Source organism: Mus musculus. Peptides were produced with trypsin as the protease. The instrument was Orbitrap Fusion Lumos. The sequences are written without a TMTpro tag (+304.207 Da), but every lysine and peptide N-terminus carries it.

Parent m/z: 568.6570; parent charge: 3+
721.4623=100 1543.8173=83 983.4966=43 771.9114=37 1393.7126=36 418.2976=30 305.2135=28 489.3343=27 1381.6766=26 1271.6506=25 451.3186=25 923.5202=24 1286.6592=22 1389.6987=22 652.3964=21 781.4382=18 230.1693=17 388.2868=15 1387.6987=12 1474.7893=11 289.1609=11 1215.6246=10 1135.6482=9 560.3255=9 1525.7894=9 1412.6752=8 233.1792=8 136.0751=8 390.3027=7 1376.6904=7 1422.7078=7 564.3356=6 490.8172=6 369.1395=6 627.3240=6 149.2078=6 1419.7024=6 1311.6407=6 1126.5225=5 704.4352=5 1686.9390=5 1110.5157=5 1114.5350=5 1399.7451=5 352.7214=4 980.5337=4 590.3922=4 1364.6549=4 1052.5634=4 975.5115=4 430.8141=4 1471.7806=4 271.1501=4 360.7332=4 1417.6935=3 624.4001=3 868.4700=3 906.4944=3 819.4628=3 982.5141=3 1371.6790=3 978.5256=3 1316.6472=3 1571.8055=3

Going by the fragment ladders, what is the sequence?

The precursor m/z of 568.6570 at charge 3+ translates to a neutral mass of 1702.949 Da.

y ions read from the C-terminal end; the starting point is water plus a proton (19.018):
y1 451.3186: +432.3008 = K(+304.21)
y3 721.4623: +270.1437 = a mass that would fit N + R
y5 923.5202: +202.0579 = a mass that would fit A + M, or C + V, or D + S
y6 1052.5634: +129.0432 = E
y7 1215.6246: +163.0612 = Y
y8 1286.6592: +71.0346 = A
Gap between the last y ion and the whole peptide (MH+): 417.30 = L/I with the terminal +304.21

The b-ion series, read from the N-terminus, with a start of 1.007 (one proton):
b1 418.2976: +417.2903 = L/I with the terminal +304.21
b2 489.3343: +71.0367 = A
b3 652.3964: +163.0621 = Y
b4 781.4382: +129.0418 = E
b5 868.4700: +87.0318 = S
b6 983.4966: +115.0266 = D
How far from the last b ion to MH+ minus water? 702.45 = unidentified residues

Together the steps give LAYESD{270.1437}K, with each open stretch written as its mass. Each L may be isoleucine.

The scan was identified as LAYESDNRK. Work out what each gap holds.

NR weighs 270.144, for the gap of 270.1437.
Peptide mass: 1702.950 Da (calculated).

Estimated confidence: near certain, 99%
Annotated peaks:
ion	m/z
imm(Y)	136.0751
int. NR	271.1501
intact tag	305.2135
y3-17^2+	352.7214
a1	390.3027
b1	418.2976
y1	451.3186
b2	489.3343
y2-17	590.3922
a3	624.4001
b8^2+	627.3240
b3	652.3964
y3-17	704.4352
y3	721.4623
b4	781.4382
y4-17	819.4628
b5	868.4700
y5-17	906.4944
y5	923.5202
b6	983.4966
y6	1052.5634
y7	1215.6246
y8	1286.6592